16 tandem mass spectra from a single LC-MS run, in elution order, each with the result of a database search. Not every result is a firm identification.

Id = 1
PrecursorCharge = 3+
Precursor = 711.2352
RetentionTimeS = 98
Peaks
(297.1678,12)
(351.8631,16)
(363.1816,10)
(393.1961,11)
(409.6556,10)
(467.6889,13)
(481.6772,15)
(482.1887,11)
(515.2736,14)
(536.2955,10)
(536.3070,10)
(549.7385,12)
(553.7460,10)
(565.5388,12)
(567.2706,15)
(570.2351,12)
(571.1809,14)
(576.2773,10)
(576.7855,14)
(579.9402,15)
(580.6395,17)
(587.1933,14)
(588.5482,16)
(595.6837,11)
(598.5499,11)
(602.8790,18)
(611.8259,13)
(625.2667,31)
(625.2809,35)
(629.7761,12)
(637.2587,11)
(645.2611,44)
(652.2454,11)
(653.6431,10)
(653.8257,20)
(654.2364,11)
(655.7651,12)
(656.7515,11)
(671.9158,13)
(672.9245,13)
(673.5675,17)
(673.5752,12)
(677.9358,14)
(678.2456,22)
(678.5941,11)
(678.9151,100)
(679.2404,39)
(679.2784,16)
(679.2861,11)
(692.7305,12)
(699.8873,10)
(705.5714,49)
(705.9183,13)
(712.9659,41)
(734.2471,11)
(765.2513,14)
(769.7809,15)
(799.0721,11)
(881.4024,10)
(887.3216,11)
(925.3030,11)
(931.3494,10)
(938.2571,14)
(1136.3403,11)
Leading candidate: no peptide assigned
Measured neutral mass: 2130.684 Da

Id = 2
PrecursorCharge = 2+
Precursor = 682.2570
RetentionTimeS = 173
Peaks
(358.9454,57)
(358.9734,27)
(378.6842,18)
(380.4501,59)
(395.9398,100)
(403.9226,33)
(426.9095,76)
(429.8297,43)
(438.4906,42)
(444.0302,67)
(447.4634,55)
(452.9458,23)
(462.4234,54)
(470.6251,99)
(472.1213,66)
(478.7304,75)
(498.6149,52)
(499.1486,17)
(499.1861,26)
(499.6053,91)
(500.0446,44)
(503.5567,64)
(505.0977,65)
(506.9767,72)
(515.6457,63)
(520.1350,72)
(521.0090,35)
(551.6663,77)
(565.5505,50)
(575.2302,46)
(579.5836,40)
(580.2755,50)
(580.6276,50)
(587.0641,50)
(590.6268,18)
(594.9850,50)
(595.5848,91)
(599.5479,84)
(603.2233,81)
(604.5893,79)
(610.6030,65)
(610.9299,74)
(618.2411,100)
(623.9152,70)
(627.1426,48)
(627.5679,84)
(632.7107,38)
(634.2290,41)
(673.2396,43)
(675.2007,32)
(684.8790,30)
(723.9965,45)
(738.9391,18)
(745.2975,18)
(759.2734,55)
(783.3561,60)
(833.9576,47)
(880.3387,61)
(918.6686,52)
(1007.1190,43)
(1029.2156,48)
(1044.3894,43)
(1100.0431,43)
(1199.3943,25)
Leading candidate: none found
Measured neutral mass: 1362.499 Da

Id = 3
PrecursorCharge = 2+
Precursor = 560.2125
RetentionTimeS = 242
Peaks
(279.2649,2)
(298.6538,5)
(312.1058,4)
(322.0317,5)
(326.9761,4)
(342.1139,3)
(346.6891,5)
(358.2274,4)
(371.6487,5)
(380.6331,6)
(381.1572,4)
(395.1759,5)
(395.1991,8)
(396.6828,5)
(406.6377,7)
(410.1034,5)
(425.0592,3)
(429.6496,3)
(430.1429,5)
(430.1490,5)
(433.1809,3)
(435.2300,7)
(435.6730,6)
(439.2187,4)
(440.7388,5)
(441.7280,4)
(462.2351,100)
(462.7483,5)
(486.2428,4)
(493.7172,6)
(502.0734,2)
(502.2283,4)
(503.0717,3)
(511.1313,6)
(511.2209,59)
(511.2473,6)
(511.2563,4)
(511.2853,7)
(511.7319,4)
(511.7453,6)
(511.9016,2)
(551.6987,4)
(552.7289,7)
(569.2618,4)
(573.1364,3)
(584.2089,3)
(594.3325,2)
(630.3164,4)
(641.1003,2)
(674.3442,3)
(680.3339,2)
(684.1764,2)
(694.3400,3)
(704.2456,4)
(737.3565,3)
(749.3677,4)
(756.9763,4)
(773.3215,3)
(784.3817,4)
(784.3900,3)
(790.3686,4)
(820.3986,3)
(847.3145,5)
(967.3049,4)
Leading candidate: no reliable match
Measured neutral mass: 1118.410 Da

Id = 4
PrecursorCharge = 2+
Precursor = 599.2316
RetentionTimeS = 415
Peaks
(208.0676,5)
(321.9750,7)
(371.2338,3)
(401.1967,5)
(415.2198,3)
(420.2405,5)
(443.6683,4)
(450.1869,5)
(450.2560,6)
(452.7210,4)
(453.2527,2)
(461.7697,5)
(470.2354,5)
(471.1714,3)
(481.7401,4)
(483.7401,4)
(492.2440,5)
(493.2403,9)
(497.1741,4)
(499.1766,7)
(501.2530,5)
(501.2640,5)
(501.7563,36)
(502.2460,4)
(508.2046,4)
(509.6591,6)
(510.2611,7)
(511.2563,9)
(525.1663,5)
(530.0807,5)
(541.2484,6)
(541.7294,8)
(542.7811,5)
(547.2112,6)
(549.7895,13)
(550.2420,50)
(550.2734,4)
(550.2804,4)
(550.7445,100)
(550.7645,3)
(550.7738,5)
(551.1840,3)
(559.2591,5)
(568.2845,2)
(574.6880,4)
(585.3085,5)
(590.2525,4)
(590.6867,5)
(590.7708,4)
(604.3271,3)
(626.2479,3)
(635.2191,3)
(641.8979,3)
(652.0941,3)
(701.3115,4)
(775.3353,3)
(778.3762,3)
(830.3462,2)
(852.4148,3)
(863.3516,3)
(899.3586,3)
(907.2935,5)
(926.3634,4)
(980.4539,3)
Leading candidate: none found
Measured neutral mass: 1196.449 Da

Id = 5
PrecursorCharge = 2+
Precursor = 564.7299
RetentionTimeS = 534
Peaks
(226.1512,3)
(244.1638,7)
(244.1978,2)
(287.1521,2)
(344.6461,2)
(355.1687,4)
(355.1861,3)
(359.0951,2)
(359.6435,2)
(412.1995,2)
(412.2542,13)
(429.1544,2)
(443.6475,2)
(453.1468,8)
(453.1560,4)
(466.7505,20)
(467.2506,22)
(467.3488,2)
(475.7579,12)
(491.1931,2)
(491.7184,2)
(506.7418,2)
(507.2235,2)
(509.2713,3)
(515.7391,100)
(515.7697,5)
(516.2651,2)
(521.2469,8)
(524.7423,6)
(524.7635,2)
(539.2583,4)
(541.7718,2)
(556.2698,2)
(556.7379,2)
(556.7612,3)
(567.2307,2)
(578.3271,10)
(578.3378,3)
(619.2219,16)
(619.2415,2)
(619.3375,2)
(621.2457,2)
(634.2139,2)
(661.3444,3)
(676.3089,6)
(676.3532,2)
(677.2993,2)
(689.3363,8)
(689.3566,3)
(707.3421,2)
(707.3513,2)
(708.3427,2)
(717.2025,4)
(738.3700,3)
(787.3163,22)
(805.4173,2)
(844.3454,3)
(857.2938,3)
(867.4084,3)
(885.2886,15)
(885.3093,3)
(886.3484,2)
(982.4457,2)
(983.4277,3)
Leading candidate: no reliable match
Measured neutral mass: 1127.445 Da

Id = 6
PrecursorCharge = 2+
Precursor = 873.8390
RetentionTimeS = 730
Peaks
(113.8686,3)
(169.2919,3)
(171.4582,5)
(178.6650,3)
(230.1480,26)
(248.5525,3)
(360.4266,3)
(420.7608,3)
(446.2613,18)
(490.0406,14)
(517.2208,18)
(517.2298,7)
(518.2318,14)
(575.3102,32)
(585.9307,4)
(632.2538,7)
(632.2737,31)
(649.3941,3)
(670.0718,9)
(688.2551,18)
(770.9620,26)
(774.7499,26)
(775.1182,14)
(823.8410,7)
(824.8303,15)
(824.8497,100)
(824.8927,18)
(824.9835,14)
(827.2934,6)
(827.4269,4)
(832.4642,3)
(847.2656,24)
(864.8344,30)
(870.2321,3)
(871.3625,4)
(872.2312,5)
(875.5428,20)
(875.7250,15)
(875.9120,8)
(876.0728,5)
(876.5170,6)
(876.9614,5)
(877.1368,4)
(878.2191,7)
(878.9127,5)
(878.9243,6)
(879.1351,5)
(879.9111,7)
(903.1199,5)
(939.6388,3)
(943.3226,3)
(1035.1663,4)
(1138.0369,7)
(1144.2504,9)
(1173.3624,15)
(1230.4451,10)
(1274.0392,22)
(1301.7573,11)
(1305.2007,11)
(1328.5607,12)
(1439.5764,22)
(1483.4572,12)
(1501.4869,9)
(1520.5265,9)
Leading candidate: none found
Measured neutral mass: 1745.663 Da

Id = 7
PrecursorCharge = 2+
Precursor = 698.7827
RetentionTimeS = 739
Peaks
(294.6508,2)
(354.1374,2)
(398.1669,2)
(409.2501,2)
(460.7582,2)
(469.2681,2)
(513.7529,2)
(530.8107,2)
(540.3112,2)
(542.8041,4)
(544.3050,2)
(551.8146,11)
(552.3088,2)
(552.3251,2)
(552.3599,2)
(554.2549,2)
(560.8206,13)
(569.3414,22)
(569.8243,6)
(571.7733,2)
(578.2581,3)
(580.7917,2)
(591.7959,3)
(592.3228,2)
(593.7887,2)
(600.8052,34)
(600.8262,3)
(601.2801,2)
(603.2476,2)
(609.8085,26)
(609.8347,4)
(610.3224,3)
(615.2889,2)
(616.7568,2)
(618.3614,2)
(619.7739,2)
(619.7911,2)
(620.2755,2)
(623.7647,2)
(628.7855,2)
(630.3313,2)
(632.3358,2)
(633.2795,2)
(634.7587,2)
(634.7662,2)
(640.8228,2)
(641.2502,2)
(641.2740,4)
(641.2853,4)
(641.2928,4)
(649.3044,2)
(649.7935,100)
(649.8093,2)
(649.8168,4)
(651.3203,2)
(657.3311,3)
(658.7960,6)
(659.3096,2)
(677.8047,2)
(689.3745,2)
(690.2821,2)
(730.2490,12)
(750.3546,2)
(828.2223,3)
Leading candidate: no confident match
Measured neutral mass: 1395.551 Da

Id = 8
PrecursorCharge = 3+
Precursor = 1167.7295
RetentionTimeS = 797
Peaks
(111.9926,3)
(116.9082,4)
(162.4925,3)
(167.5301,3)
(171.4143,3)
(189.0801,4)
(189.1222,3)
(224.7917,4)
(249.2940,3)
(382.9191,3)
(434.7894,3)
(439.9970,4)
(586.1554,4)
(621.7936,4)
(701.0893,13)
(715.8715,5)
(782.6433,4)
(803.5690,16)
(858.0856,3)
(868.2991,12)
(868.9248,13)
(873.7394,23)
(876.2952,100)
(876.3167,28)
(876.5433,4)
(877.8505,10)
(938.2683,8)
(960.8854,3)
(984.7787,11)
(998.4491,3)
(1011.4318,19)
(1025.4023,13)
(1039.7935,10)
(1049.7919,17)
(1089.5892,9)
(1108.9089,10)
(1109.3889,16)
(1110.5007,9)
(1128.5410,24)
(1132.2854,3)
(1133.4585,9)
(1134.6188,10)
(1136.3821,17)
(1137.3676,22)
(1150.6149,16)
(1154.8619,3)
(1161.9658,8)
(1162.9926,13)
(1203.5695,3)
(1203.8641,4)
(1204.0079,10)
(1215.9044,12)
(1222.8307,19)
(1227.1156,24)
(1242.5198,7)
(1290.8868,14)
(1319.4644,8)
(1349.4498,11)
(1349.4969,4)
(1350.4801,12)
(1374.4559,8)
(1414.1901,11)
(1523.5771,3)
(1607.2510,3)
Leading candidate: none found
Measured neutral mass: 3500.167 Da

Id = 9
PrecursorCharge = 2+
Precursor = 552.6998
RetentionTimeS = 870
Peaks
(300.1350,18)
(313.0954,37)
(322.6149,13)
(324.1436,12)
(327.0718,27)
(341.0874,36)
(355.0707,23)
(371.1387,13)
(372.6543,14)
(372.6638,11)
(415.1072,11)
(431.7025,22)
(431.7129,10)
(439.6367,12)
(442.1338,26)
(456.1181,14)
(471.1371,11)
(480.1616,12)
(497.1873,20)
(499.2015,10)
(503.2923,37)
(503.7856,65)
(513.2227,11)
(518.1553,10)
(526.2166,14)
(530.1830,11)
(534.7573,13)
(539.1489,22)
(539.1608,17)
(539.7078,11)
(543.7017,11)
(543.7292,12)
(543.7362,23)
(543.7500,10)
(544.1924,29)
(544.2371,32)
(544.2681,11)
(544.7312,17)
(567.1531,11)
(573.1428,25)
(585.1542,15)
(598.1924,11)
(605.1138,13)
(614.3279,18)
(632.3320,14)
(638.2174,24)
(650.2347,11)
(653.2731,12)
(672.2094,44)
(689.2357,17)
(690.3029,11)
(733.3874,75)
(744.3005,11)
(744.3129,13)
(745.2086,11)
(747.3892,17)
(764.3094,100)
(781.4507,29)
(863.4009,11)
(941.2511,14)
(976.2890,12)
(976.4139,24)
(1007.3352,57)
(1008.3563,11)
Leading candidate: not identified
Measured neutral mass: 1103.385 Da

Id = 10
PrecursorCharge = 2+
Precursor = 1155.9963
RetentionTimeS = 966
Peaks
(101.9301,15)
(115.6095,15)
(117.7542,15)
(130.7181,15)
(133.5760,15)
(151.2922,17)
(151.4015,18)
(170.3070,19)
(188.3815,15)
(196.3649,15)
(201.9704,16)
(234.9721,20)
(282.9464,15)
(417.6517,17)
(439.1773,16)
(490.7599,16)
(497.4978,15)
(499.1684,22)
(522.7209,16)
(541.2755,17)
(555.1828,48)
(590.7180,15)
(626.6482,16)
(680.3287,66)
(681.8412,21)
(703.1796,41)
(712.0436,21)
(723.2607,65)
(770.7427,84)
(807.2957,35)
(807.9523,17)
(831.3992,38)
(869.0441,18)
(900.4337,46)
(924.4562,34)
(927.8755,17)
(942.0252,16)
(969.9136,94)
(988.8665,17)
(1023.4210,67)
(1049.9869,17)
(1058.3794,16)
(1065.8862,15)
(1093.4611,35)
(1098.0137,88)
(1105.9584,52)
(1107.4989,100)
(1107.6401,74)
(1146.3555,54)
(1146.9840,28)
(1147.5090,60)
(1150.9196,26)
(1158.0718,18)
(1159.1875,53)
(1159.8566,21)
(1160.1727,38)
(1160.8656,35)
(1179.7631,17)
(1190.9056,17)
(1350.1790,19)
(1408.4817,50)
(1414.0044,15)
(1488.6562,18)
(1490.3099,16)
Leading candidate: S[+79.9663]NVSSPATPTASSSSSTT[+79.9663]PTRK
Match probability: 10%
Runners-up: S[+79.9663]NVSSPATPTASSSSSTTPT[+79.9663]RK - 10%; S[+79.9663]NVSSPATPTASSSSS[+79.9663]TTPTRK - 5%; S[+79.9663]NVSSPATPTASSSS[+79.9663]STTPTRK - 5%
Measured neutral mass: 2309.978 Da
Ions assigned (first sequence): b7 at 723.2607; b5 at 555.1828; b11 at 1093.4611; b8-NH3 at 807.2957; b10-H3PO4 at 924.4562; precursor-H2O 2+ at 1146.9840

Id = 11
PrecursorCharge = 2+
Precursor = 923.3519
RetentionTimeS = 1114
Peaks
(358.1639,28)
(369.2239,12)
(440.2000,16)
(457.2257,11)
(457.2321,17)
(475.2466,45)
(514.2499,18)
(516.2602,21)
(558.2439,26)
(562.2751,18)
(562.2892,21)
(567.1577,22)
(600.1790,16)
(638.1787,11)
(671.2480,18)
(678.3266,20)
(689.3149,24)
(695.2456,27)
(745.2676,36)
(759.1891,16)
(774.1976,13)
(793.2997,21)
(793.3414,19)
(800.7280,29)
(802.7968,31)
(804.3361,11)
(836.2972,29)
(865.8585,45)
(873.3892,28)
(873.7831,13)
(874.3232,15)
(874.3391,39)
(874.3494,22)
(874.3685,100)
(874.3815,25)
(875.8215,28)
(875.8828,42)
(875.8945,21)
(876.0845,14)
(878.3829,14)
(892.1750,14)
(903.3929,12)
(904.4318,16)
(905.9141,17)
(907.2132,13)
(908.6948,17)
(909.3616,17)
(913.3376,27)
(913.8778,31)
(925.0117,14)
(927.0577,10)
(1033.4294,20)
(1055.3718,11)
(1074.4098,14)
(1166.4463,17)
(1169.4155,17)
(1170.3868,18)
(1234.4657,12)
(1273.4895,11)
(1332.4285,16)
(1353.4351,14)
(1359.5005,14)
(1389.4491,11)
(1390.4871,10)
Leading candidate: no peptide assigned
Measured neutral mass: 1844.689 Da

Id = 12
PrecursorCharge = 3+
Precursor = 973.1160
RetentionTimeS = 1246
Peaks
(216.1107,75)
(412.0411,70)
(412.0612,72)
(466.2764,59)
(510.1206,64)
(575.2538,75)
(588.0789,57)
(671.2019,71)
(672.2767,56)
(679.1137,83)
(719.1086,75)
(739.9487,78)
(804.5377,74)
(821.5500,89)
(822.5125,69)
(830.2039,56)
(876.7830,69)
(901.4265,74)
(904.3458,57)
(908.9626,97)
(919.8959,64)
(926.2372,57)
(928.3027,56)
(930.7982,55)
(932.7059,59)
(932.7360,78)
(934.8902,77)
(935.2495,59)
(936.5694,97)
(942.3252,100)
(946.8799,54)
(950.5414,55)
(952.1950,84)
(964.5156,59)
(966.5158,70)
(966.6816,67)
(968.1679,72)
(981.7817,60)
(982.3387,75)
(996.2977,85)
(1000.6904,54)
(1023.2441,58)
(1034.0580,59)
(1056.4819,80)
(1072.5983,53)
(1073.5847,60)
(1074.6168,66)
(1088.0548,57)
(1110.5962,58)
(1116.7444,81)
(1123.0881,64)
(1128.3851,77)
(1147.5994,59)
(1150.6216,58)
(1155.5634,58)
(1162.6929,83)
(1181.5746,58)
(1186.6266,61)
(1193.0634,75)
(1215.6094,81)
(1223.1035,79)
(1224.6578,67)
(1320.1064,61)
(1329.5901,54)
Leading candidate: no peptide assigned
Measured neutral mass: 2916.326 Da

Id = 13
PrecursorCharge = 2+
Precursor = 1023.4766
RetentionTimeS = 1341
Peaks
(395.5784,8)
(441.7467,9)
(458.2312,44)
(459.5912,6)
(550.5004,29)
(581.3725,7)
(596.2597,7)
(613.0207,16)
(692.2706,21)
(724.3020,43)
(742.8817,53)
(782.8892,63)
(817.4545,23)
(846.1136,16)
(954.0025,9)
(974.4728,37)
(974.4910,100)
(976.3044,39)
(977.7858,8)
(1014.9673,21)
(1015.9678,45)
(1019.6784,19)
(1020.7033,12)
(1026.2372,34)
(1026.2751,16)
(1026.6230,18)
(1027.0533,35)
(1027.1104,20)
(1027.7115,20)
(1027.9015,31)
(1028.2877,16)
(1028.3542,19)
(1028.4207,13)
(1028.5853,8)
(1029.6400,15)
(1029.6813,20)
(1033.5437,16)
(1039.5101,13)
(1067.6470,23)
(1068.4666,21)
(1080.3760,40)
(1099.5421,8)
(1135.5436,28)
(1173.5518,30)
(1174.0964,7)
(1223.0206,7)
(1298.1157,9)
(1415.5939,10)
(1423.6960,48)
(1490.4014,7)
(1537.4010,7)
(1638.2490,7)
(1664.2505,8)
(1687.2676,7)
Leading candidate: not identified
Measured neutral mass: 2044.939 Da

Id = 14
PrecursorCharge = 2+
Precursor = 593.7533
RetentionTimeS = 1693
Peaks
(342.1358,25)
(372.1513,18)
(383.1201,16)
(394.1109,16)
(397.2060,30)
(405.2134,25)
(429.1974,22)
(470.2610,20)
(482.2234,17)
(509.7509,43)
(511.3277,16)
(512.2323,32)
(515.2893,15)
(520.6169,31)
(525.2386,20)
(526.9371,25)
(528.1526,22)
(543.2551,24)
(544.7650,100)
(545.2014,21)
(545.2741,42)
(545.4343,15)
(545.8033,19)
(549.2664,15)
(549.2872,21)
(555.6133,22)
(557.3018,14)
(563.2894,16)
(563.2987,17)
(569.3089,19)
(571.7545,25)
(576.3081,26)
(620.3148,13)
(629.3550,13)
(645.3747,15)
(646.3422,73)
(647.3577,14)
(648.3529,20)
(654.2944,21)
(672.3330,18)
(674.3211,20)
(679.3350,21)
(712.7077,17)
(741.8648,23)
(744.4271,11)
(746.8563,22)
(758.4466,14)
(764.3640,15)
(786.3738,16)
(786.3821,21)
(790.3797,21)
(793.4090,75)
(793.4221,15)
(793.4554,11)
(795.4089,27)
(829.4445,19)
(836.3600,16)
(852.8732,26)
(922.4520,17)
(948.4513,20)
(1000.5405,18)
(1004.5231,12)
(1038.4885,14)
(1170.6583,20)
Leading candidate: S[+79.9663]PEFPSVSEK
Match probability: 65%
Measured neutral mass: 1185.492 Da
Ions assigned: precursor-H3PO4 2+ at 544.7650; y7 at 793.4090; y6 at 646.3422; y7 2+ at 397.2060; y5 at 549.2872; y8 at 922.4520

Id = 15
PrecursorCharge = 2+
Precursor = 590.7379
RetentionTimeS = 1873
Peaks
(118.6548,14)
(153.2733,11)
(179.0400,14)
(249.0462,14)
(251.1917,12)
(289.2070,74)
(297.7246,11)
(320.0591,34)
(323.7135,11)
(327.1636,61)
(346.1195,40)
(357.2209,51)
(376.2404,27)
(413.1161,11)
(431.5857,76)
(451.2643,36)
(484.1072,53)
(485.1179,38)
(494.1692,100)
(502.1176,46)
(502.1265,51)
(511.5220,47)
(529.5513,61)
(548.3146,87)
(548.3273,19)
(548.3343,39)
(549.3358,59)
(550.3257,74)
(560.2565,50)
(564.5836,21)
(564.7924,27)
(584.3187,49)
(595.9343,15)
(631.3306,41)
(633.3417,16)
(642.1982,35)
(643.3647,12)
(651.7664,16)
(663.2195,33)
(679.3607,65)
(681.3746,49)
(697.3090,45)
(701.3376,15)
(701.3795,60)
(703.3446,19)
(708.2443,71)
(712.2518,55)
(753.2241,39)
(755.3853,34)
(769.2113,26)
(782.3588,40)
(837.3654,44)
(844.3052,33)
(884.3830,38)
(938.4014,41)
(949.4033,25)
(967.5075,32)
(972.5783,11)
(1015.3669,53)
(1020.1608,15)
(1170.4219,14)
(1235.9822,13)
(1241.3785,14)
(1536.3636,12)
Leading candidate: EY[+79.9663]EMPLYR
Match probability: 30%
Measured neutral mass: 1179.461 Da
Ions assigned: y4 at 548.3146; y5 at 679.3607; b3-H2O at 484.1072; b3 at 502.1265; y3 at 451.2643

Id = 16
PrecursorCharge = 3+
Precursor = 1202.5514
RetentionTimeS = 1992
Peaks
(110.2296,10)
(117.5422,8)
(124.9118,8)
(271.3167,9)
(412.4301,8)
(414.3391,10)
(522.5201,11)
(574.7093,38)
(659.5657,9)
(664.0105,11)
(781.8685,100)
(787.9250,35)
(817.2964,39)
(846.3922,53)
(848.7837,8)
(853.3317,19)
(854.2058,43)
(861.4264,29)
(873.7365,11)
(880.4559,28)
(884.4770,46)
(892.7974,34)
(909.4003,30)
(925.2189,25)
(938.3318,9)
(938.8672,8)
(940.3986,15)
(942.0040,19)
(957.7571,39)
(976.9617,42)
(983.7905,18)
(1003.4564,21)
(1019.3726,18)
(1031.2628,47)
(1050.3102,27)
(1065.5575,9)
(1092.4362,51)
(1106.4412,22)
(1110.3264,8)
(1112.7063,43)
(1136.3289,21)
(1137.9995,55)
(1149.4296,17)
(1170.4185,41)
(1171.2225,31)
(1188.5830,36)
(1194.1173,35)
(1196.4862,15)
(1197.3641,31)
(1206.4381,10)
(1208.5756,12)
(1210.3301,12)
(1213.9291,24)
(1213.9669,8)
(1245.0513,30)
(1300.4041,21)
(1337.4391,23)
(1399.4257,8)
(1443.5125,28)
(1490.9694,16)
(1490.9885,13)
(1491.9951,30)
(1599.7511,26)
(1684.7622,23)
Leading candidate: unknown
Measured neutral mass: 3604.632 Da

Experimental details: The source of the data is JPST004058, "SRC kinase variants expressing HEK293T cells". The material is from Homo sapiens. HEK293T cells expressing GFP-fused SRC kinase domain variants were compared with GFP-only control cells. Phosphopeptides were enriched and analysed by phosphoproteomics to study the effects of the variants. Conditions of this sample: strain: HEK293T; material: cell lysate; extract: TiO2 phosphopeptide enrichment. The digestion used trypsin.